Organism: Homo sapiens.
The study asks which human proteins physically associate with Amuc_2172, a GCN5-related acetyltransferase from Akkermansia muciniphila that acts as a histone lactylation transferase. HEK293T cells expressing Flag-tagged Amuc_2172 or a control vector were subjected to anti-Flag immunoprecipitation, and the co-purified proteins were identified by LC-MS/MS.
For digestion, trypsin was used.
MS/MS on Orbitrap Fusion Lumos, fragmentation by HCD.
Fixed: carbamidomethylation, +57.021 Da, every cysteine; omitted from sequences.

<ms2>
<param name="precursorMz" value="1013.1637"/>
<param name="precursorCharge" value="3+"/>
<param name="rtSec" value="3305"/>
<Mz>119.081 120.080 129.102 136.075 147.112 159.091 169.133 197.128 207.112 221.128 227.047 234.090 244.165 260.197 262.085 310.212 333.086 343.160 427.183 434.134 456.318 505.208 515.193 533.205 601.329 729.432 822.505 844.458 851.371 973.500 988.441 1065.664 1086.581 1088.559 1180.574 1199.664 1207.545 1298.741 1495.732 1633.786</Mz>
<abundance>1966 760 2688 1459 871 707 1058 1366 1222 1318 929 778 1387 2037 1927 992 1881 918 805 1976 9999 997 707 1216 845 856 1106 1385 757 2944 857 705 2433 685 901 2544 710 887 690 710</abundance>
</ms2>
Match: TCGDVLDNLKGDCYQVLIEDCIPVLK (prob. 0.99)
Molecular formula: C130H213N33O44S3
Intensity explained: 73%
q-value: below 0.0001
Source protein: Spermine synthase (SMS, P52788)
Location: 236-261
Species: Homo sapiens
Neutral mass: 3036.469 Da
Order not shown by the fragments: T1-C2, G3-D4, L6-L9, K10-Q15, C21-I22, P23-V24
Peak labels: {"y1-H2O": 129.102, "imm Y": 136.075, "y1": 147.112, "int(PV-CO)": 169.133, "int(PV)": 197.128, "a2": 234.090, "y2": 260.197, "b2": 262.085, "int(IPV)": 310.212, "int(CGD)": 333.086, "int(LDN)": 343.160, "b4": 434.134, "y4": 456.318, "a5": 505.208, "b5-H2O": 515.193, "b5": 533.205, "y6": 729.432, "y7": 844.458, "y8": 973.500, "b9": 988.441, "y9": 1086.581, "y10": 1199.664, "y11": 1298.741}